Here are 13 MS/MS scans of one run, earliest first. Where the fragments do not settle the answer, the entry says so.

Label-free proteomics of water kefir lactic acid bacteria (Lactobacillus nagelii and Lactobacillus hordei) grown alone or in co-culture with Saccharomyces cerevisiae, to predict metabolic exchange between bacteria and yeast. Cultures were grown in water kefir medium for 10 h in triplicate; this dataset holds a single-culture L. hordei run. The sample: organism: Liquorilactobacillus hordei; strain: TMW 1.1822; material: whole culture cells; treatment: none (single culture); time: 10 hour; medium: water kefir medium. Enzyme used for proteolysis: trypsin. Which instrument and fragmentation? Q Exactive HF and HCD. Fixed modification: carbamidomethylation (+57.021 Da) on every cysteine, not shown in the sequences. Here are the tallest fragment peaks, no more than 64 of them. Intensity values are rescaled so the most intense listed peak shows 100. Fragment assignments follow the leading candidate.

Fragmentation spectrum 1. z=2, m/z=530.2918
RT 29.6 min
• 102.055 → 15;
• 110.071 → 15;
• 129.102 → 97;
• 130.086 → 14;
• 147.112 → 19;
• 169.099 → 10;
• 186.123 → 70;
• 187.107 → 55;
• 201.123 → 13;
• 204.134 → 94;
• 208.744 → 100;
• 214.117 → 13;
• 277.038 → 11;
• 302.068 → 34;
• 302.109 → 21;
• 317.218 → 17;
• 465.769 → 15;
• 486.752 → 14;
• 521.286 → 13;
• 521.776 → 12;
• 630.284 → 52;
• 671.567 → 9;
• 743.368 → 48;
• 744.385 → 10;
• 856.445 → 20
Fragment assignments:
m/z 147.11: y1 +K
m/z 204.13: y2 +G
m/z 317.22: y3 +I
m/z 465.77: y8²⁺
m/z 630.28: b5
m/z 743.37: b6 +I
m/z 856.45: b7 +I
m/z 129.10: y1-H2O
m/z 130.09: y1-NH3
m/z 186.12: y2-H2O
m/z 187.11: y2-NH3
m/z 102.06: a1
m/z 521.29: prec-H2O²⁺
m/z 521.78: prec-NH3²⁺
Likeliest peptide: ETRQDIIGK
Estimated confidence: likely, 75%
Close rivals: ETRQDLIGK [unlikely, 20%]
The sequence fits with Ile and with Leu.

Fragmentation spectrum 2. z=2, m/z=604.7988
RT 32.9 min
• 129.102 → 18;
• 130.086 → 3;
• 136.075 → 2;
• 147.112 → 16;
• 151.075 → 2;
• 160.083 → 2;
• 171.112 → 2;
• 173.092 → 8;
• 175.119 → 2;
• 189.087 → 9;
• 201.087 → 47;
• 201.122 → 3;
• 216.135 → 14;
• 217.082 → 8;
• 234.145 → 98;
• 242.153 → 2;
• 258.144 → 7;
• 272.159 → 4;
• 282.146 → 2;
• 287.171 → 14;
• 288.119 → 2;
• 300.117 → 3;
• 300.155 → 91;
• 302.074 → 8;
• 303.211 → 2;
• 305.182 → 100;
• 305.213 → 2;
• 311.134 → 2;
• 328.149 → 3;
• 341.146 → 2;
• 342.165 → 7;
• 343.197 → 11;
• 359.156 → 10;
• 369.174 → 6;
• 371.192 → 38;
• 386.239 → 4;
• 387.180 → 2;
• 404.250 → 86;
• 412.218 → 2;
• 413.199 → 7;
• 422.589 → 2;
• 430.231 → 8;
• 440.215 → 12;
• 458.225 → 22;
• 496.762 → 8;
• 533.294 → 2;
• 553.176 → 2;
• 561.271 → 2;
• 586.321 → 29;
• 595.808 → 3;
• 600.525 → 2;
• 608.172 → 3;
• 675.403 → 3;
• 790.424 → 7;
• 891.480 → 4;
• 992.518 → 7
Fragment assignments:
m/z 175.12: y1 +R
m/z 303.21: y2 +K
m/z 675.40: y5 +QML
m/z 790.42: y6 +D
m/z 891.48: y7 +T
m/z 992.52: y8 +T
m/z 496.76: y8²⁺
m/z 217.08: b2 +SE
m/z 300.12: b3-H2O
m/z 189.09: a2
Likeliest peptide: SETTDQMLKR
Estimated confidence: likely, 75%
Close rivals: n/a

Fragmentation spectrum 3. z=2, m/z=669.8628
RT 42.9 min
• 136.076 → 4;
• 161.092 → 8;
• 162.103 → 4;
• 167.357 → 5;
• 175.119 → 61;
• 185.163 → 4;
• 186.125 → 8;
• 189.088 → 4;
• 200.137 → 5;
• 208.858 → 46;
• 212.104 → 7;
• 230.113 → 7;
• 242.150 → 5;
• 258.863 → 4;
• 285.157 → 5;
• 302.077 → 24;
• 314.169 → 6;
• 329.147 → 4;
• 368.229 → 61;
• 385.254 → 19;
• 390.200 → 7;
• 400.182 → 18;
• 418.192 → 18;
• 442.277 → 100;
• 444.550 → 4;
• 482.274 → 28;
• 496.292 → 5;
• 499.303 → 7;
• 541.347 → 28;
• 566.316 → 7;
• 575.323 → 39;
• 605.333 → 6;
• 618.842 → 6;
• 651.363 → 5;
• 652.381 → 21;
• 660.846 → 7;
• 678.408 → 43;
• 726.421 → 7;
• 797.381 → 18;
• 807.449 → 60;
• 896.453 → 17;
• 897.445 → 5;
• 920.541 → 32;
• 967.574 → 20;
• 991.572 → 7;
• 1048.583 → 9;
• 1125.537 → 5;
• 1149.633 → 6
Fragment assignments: -
Likeliest peptide: unknown
A peptide near this m/z would explain some peaks: TSTGAIEHVPVAR, charge 2, m/z 669.36; its peaks: y1 175.12, b2 189.09, b5 418.19, y4 442.28, y5 541.35, y6 678.41, b8 797.38, y7 807.45, b9 896.45, y9 991.57, y10 1048.58, y11 1149.63

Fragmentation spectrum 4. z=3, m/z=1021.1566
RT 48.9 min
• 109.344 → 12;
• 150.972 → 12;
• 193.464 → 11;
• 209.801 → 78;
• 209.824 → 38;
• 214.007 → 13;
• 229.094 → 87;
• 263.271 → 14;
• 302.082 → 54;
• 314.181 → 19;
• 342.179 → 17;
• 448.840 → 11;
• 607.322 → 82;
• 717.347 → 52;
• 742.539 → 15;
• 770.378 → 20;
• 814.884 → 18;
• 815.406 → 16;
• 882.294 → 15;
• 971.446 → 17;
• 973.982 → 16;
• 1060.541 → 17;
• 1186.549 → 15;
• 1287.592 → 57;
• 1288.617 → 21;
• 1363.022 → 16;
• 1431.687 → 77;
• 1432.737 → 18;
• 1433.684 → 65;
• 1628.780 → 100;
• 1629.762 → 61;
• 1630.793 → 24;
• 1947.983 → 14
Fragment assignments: -
Likeliest peptide: no peptide assigned

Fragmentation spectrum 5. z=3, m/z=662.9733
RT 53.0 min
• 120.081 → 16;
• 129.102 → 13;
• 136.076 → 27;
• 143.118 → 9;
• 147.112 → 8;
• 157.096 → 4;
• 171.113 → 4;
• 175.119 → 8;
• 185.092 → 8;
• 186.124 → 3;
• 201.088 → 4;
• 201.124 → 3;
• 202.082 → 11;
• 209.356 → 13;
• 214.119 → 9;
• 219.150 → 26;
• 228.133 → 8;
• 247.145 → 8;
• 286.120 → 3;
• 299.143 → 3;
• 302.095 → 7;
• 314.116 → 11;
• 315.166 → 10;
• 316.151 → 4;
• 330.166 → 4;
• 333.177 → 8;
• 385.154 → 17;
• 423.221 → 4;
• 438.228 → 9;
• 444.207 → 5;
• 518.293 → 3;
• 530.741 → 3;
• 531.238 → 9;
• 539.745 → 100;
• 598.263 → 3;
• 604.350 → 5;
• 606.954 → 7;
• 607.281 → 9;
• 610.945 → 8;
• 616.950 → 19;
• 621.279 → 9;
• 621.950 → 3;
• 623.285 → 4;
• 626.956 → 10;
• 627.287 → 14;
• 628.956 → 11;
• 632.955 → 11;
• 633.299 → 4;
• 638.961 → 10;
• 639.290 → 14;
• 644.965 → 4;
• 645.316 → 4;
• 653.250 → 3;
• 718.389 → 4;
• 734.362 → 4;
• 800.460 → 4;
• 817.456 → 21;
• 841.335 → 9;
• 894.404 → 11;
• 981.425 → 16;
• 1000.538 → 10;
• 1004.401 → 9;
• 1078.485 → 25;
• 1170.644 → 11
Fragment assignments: -
Likeliest peptide: no reliable match

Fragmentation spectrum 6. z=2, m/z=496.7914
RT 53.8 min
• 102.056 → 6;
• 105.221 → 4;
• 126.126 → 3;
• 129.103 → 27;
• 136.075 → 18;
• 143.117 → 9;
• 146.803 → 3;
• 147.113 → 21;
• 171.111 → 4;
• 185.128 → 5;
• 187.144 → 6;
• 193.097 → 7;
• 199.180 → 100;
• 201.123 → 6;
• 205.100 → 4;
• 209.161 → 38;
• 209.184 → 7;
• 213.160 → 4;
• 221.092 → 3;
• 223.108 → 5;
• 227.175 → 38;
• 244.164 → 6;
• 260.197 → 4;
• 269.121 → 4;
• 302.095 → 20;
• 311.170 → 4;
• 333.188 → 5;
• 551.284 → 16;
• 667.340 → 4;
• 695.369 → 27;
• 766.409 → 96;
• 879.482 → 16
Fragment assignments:
m/z 147.11: y1 +K
m/z 260.20: y2 +I
m/z 695.37: y6
m/z 766.41: y7 +A
m/z 879.48: y8 +L
m/z 227.18: b2 +LL
m/z 129.10: y1-H2O
m/z 209.16: b2-H2O
m/z 199.18: a2
m/z 185.13: internal LA
m/z 193.10: internal GY-CO
m/z 221.09: internal GY
m/z 136.08: imm Y
Likeliest peptide: LLASQGYIK
Estimated confidence: probable, 85%
Close rivals: n/a
Theoretical neutral mass: 991.5702 Da
Intensity explained: 77%
Bonds covered: 5 of 8
Protein: Lipid II isoglutaminyl synthase (glutamine-hydrolyzing) subunit MurT (murT, A0A3S6QPL6)

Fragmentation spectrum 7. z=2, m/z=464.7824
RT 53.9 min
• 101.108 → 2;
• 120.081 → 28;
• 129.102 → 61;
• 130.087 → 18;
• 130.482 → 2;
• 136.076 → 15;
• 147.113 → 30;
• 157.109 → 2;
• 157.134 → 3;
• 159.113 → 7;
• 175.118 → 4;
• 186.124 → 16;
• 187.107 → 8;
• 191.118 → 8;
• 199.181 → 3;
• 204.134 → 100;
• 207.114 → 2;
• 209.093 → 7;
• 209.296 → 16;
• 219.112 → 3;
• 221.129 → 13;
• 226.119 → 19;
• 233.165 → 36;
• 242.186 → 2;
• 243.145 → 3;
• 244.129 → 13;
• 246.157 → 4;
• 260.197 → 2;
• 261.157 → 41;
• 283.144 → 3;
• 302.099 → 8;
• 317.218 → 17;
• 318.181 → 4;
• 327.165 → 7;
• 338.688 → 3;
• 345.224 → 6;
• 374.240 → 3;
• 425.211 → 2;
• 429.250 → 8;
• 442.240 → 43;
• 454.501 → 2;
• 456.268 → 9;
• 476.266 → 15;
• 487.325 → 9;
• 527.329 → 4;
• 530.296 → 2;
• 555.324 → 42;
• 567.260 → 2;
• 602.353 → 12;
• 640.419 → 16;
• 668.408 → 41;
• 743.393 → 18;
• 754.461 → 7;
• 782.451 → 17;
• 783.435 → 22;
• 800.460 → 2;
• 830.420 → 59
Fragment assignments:
m/z 147.11: y1 +K
m/z 261.16: y2 +N
m/z 374.24: y3 +L
m/z 487.33: y4 +I
m/z 602.35: y5 +D
m/z 442.24: b4
m/z 555.32: b5 +I
m/z 668.41: b6 +L
m/z 782.45: b7 +N
m/z 129.10: y1-H2O
m/z 130.09: y1-NH3
m/z 243.15: y2-H2O
m/z 244.13: y2-NH3
m/z 425.21: b4-NH3
m/z 527.33: a5
m/z 754.46: a7
m/z 456.27: prec-NH3²⁺
m/z 101.11: imm K
Likeliest peptide: RGLDILNK
Estimated confidence: probable, 90%
Close rivals: n/a
Theoretical neutral mass: 927.5502 Da
Intensity explained: 42%
Bonds covered: 5 of 7

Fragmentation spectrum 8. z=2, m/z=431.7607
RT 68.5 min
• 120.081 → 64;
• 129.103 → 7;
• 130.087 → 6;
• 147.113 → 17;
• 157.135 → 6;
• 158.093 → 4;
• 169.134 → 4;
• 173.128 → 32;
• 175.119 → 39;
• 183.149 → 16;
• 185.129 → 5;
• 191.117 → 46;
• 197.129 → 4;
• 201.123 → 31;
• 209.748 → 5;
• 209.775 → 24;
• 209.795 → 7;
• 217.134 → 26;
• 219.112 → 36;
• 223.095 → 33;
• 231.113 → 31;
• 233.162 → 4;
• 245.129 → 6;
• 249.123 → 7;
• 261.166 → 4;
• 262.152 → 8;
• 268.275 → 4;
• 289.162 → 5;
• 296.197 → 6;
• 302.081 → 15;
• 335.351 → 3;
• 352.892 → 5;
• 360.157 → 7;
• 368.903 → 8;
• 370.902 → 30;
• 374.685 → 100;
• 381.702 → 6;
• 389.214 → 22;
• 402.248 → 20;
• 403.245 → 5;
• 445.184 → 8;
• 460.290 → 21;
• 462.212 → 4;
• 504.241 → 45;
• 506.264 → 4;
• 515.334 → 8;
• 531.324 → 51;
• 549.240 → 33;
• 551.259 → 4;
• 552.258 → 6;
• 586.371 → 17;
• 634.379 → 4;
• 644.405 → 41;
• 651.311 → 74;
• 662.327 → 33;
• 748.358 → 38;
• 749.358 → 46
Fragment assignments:
m/z 175.12: y1 +R
m/z 460.29: y4 +ATL
m/z 531.32: y5 +A
m/z 644.41: y6 +L
m/z 219.11: b2 +AF
m/z 158.09: y1-NH3
m/z 191.12: a2
m/z 120.08: imm F
Likeliest peptide: AFLAATLR
Estimated confidence: possible, 60%
Close rivals: n/a

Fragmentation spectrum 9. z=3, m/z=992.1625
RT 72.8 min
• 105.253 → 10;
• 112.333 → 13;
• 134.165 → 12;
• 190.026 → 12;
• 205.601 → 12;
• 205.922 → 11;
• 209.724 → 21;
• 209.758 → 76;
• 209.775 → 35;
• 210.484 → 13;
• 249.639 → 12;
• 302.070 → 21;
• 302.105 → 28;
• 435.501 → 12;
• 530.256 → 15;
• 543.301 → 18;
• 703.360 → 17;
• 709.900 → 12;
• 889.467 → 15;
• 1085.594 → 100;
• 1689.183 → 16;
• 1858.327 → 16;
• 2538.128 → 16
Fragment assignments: -
Likeliest peptide: unidentified

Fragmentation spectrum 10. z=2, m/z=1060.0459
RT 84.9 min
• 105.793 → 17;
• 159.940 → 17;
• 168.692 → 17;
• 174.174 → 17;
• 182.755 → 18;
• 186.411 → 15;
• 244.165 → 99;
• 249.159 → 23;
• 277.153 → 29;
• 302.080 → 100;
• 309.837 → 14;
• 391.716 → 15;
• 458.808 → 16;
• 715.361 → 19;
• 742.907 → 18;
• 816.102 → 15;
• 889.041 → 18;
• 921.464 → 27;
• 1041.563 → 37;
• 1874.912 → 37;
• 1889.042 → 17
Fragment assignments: -
Likeliest peptide: unknown

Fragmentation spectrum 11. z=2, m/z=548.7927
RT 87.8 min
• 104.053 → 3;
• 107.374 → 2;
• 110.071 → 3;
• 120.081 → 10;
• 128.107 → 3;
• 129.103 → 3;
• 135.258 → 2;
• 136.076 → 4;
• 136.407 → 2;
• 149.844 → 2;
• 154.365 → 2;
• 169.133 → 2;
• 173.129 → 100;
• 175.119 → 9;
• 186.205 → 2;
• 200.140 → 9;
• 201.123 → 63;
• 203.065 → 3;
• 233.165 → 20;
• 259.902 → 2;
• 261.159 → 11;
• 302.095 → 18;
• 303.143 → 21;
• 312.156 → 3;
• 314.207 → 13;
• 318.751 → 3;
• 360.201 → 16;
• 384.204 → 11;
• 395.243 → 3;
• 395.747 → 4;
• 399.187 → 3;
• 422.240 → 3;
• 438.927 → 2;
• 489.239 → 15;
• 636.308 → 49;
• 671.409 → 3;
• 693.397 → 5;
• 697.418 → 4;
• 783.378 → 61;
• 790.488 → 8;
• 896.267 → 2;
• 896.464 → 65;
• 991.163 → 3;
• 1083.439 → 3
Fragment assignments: -
Likeliest peptide: unidentified

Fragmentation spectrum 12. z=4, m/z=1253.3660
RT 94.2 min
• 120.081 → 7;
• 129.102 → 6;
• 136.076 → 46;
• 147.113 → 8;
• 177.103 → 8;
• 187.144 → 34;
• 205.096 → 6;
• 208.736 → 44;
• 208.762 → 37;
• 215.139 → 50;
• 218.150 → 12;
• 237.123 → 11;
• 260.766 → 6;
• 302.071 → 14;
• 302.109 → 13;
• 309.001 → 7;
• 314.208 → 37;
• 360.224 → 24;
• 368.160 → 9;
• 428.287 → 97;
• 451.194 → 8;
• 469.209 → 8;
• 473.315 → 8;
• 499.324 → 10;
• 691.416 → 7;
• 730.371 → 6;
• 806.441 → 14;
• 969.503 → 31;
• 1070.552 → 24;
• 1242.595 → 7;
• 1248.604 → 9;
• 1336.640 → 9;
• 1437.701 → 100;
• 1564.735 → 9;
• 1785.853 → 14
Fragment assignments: -
Likeliest peptide: unassigned

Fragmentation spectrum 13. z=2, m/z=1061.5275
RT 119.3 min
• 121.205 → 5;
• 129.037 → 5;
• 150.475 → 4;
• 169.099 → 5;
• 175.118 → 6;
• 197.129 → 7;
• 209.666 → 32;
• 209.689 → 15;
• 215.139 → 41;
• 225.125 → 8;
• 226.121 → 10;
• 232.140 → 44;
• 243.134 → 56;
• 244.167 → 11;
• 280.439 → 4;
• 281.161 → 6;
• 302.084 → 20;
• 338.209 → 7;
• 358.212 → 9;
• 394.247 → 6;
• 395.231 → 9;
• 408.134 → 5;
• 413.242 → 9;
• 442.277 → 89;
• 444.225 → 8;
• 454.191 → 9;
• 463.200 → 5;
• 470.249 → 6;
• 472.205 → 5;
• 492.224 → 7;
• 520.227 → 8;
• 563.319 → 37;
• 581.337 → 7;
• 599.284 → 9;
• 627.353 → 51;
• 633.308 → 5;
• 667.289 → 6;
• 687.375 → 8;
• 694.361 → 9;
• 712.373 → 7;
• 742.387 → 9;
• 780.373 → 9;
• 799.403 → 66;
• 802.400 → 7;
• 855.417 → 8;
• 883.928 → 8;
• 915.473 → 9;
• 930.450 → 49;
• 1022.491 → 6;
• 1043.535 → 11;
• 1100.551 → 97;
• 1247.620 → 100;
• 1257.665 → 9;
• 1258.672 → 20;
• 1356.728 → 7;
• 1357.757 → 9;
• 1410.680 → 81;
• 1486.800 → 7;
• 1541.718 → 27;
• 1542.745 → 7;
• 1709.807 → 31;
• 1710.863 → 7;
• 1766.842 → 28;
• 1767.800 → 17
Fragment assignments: -
Likeliest peptide: no reliable match